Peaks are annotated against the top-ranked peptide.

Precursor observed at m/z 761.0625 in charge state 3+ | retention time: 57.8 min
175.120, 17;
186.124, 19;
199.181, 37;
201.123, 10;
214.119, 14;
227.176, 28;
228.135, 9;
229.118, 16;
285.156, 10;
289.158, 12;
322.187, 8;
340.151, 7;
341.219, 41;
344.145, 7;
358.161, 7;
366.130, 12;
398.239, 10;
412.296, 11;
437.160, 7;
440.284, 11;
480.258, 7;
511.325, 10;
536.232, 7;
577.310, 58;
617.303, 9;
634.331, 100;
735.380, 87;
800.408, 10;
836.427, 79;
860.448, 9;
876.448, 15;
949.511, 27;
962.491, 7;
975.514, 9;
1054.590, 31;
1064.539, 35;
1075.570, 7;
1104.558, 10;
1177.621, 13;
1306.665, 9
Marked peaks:
175.120  y1 +R
322.187  y2 +F
480.258  y4 +GT
577.310  y5 +P
289.158  y5++
634.331  y6 +G
735.380  y7 +T
836.427  y8 +T
949.511  y9 +L
1064.539  y10 +D
1177.621  y11 +L
1306.665  y12 +E
227.176  b2 +LL
341.219  b3 +N
440.284  b4 +V
511.325  b5 +A
876.448  b8 +SYD
975.514  b9 +V
1104.558  b10 +E
617.303  y6-NH3
199.181  a2
186.124  int NV-CO
201.123  int VE-CO
214.119  int NV
228.135  int LN
229.118  int VE
285.156  int NVA
340.151  int ELD-H2O
344.145  int DVE
358.161  int ELD
366.130  int SYD
398.239  int LNVA
Proposed peptide: LLNVASYDVELDLTTGPGTFR, 0.99
Formula: C102H161N25O34 | Theoretical neutral mass: 2280.1638 Da | Precursor error: +0.8 ppm | Backbone bonds with an ion: 16 of 20 | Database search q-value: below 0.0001 | Protein: Aminopeptidase N (FRAAL1858, Q0RPM3)

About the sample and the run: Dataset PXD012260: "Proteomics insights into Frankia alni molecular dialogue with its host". This one is from Frankia alni ACN14a. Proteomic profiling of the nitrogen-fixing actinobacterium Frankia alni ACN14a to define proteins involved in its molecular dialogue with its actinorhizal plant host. The sample: strain: ACN14a. Enzyme: trypsin. Note that the instrument was Q Exactive.